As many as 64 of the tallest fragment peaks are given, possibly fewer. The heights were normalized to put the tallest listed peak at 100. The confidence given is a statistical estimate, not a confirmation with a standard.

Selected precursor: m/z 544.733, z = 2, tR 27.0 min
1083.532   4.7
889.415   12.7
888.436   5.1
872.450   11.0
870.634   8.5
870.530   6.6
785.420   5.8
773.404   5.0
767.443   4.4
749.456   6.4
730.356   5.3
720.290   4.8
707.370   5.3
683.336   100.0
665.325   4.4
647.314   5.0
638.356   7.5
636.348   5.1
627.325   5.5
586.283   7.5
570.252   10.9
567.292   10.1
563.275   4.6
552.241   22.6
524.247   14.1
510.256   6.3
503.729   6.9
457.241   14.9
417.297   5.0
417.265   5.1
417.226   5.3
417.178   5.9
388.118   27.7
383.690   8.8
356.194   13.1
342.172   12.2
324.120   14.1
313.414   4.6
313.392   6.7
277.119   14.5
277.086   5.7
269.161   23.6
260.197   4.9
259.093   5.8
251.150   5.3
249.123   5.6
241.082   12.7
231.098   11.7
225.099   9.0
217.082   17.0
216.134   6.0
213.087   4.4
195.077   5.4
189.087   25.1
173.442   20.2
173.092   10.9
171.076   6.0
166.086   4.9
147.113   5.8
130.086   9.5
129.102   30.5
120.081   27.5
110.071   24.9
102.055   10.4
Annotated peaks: a_1 at 102.055, H immonium at 110.071, a_2 at 231.098, b_2-H2O at 241.082, y_2-H2O at 251.150, b_2 at 259.093, y_2 at 269.161, y_6++ at 342.172, y_3 at 356.194, b_3-H2O at 388.118, y_4 at 457.241, int PETSH at 552.241, y_5 at 586.283, y_6-H2O at 665.325, y_6 at 683.336
Best match: EEM(+15.99)PETSHL - almost certain, 99%
PTMs: oxidation on M3; Molecular formula: C44H69N11O19S; Calculated monoisotopic mass: 1087.4492 Da; Matched intensity: 41%; Cleavages seen: 6 of 8; Protein match: Serine/threonine-protein phosphatase 4 regulatory subunit 3B (PPP4R3B, Q5MIZ7); Taxon: Homo sapiens; Measured neutral mass: 1087.451 Da
Probable co-eluting peptide: SESFKSKEF, charge 2, m/z 544.77; its peaks: y_1 at 166.086, b_2 at 217.082, y_4 at 510.256, y_5 at 638.356, y_6 at 785.420, y_7 at 872.450

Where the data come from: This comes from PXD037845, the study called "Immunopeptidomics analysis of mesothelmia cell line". The sample comes from Homo sapiens. No protease step here; the peptides were measured undigested. The peptides were measured on Orbitrap Fusion.